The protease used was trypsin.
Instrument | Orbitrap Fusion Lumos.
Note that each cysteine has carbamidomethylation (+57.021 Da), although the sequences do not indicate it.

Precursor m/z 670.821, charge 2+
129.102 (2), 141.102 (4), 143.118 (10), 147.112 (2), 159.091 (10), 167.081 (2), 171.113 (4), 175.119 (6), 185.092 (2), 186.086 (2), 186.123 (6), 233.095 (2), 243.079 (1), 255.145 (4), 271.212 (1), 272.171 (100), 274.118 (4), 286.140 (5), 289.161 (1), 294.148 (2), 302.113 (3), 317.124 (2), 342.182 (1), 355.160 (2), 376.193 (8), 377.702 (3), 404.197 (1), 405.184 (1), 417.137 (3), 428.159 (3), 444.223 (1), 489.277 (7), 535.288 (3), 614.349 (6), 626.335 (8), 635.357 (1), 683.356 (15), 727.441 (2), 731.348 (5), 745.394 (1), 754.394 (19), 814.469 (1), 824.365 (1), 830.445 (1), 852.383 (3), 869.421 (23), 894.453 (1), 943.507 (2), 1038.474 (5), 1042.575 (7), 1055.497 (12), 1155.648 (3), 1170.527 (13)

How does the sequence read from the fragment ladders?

For precursor m/z 670.821 and charge 2+: neutral mass 1339.627 Da.

The y series is read from the C-terminus and starts from water plus a proton (19.018):
y1 175.119: +156.101 = R
y2 289.161: +114.042 = N
y3 376.193: +87.032 = S
y4 489.277: +113.084 = L/I
y5 626.335: +137.058 = H
y6 683.356: +57.021 = G
y7 754.394: +71.038 = A
y8 869.421: +115.027 = D
y9 1055.497: +186.076 = W
y10 1170.527: +115.030 = D
Step from the last y ion to MH+: 170.11 = a gap (could be A + V, or G + L/I, in either order)

We read the b series from the N-terminus, starting from a proton (1.007):
b2 171.113: +170.106 = a gap (could be A + V, or G + L/I, in either order)
b3 286.140: +115.027 = D

Reading, N- to C-terminus: [170.106 Da]DWDAGHLSNR (unresolved stretches are given as masses). Leu and Ile weigh the same, so both are written L.

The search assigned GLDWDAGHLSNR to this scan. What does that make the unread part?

The gap of 170.106 is GL, calculated 170.106.
Whole peptide: calculated 1339.627 Da, measured 1339.627.

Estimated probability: 99%
Labelled peaks: 175.119 -> y1 +R, 289.161 -> y2 +N, 376.193 -> y3 +S, 489.277 -> y4 +L, 626.335 -> y5 +H, 683.356 -> y6 +G, 342.182 -> y6++, 754.394 -> y7 +A, 377.702 -> y7++, 869.421 -> y8 +D, 1055.497 -> y9 +W, 1170.527 -> y10 +D, 171.113 -> b2 +GL, 286.140 -> b3 +D, 1038.474 -> y9-NH3, 143.118 -> a2, 274.118 -> int(DW-CO), 302.113 -> int(DW), 417.137 -> int(DWD), 159.091 -> Imm-W